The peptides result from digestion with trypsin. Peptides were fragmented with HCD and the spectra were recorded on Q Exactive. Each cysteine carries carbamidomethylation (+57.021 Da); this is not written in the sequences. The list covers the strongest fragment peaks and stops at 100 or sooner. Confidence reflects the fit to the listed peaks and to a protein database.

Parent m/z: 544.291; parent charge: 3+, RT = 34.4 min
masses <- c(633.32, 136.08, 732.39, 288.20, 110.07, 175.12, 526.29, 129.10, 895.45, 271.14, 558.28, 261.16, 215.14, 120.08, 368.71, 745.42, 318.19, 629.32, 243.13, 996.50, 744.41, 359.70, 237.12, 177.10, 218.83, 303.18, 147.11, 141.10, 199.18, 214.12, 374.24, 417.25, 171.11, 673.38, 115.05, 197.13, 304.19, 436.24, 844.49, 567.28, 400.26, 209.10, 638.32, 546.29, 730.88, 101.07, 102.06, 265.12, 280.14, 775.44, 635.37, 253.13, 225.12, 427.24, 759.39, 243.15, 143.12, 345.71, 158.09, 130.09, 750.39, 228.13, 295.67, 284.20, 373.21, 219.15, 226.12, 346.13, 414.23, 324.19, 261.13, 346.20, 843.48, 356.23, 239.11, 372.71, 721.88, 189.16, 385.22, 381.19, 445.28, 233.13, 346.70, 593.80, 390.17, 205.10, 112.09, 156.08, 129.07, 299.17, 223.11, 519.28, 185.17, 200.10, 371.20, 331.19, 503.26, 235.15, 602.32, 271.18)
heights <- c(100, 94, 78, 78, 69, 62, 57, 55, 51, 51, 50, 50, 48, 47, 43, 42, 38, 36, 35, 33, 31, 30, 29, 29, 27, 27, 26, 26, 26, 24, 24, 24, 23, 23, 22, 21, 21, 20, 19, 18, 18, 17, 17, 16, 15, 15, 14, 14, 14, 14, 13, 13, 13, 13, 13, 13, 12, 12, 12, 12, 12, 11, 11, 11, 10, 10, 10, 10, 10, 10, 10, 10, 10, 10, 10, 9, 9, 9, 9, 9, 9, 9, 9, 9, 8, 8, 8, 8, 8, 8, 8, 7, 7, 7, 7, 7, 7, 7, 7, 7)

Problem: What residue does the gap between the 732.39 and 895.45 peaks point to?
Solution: The gap comes to 163.06. The residue that fits is tyrosine (Y), residue mass 163.06.

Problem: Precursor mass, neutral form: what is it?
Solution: 1629.851 Da, from (m/z − 1.00728) × 3.

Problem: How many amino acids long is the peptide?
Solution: Its length is 13 residues.

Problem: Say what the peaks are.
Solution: 175.12 y1 +R, 288.20 y2 +L, 417.25 y3 +E, 546.29 y4 +E, 633.32 y5 +S, 732.39 y6 +V, 895.45 y7 +Y, 996.50 y8 +T, 567.28 y9++ +H, 638.32 y11++ +AA, 759.39 y12++ +K(+114.04), 356.23 b2 +LK(+114.04), 635.37 b5 +AAH, 318.19 b5++, 368.71 b6++ +T, 158.09 y1-NH3, 271.18 y2-NH3, 558.28 y9-H2O++, 593.80 y10-H2O++, 629.32 y11-H2O++, 750.39 y12-H2O++, 359.70 b6-H2O++, 209.10 int(AH), 215.14 int(EL-CO), 225.12 int(EL-H2O), 237.12 int(TY-CO), 239.11 int(HT), 243.13 int(EL), 265.12 int(TY), 280.14 int(AAH), 346.13 int(SEE), 381.19 int(AAHT), 385.22 int(K(+114.04)AA), 102.06 E immonium, 110.07 H immonium, 112.09 R-NH3 immonium, 136.08 Y immonium

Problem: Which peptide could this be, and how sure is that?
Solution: LK(+114.04)AAHTYVSEELR
How sure: 99%

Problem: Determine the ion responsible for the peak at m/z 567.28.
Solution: The ion observed at m/z 567.28 is y9++. It represents the last 9 residues (HTYVSEELR), charge 2+.

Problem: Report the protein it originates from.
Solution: 1-aminocyclopropane-1-carboxylate synthase-like protein 1 (ACCS, Q96QU6), residues 385 to 397.

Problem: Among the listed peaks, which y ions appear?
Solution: y1, y2, y3, y4, y5, y6, y7, y8, y9, y11 and y12.

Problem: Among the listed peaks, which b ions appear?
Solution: b2, b5 and b6.